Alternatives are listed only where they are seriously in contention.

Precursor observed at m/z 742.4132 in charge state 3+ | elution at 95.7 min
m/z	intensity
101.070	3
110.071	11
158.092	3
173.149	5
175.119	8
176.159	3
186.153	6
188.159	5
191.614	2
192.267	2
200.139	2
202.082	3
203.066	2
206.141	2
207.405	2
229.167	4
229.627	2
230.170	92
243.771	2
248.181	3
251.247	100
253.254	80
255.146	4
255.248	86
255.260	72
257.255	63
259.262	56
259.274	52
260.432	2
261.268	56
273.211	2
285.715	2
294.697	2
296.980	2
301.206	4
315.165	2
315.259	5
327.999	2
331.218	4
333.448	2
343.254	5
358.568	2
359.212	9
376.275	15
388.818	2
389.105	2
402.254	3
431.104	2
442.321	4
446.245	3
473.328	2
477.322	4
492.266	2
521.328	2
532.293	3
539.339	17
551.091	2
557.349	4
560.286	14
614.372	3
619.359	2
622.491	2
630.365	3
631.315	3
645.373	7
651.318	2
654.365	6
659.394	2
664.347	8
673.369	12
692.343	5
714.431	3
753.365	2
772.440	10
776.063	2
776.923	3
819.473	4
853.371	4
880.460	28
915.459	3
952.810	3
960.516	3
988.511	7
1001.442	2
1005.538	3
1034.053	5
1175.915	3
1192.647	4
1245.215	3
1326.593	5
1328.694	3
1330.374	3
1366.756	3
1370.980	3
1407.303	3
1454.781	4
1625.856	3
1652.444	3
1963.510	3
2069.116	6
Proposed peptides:
1. [TMT6plex]-ESNLVSEK[TMT6plex]PEDYK[TMT6plex] (90%)
Mods: a TMT 6/10/11-plex tag on the N-terminus, a TMT 6/10/11-plex tag on K8 and a TMT 6/10/11-plex tag on K13
Molecular formula: C90[13C]12H164N19[15N]3O32
Theoretical neutral mass: 2224.2196 Da
Explained intensity: 23%
Source protein: mRNA (guanine-N(7))-methyltransferase (MGAL_10B074667, A0A8B6EWS1)
Location: 345-357
Species: Mytilus galloprovincialis
Measured neutral mass: 2224.218 Da
Assigned peaks: 230.17 -> whole tag, 331.22 -> a1, 359.21 -> b1, 376.28 -> y1, 446.25 -> b2, 521.33 -> y2-18, 532.29 -> a3, 539.34 -> y2, 560.29 -> b3, 619.36 -> y6^2, 645.37 -> a4, 654.37 -> y3, 673.37 -> b4, 772.44 -> b5, 880.46 -> y5, 960.52 -> a7, 988.51 -> b7, 1366.76 -> y7

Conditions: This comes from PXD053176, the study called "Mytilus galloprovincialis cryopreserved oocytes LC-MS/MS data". This sample is of Mytilus galloprovincialis origin. The sample: material: oocytes; multiplexed conditions: seawater control, DMSO 1.5 M, ethylene glycol 1.5 M, each cryoprotectant with flash freezing or monitored slow freezing; fraction: 3. Proteins were subjected to digestion with trypsin. Spectra were acquired on LTQ Orbitrap Elite.